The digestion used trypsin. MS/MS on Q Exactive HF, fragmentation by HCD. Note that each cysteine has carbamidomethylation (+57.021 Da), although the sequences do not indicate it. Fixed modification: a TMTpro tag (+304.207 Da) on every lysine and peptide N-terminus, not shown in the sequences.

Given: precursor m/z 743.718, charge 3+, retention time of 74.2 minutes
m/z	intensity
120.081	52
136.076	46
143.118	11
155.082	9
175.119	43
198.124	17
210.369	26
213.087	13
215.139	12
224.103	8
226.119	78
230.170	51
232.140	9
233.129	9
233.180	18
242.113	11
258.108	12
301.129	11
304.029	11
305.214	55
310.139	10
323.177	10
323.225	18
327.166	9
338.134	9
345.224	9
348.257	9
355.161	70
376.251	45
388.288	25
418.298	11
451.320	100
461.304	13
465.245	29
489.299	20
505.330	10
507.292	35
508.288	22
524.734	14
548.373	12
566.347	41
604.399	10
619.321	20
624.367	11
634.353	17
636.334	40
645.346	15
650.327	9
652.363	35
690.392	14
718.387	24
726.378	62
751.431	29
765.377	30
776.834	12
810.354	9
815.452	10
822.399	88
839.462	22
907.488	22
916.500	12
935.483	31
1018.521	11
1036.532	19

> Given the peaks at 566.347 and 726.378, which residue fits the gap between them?
A gap of 160.031 fits cysteine (C) with carbamidomethylation, residue mass 160.031.

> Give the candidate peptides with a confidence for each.
AMEEGLTPQEICDK, 99%

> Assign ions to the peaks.
451.320 = y1 +K; 566.347 = y2 +D; 726.378 = y3 +C; 839.462 = y4 +I; 376.251 = b1 +A; 507.292 = b2 +M; 636.334 = b3 +E; 765.377 = b4 +E; 822.399 = b5 +G; 935.483 = b6 +L; 1036.532 = b7 +T; 1018.521 = b7-18; 348.257 = a1; 907.488 = a6; 327.166 = int TPQ; 355.161 = int PQE; 305.214 = intact tag
Likely also present: AGGCCHTFGENGLEFDTGIHYIGR (4+, m/z 743.85): 175.119 = y1; 232.140 = y2; 345.224 = y3; 508.288 = y4; 645.346 = y5; 650.327 = b4; 810.354 = b5; 815.452 = y7; 916.500 = y8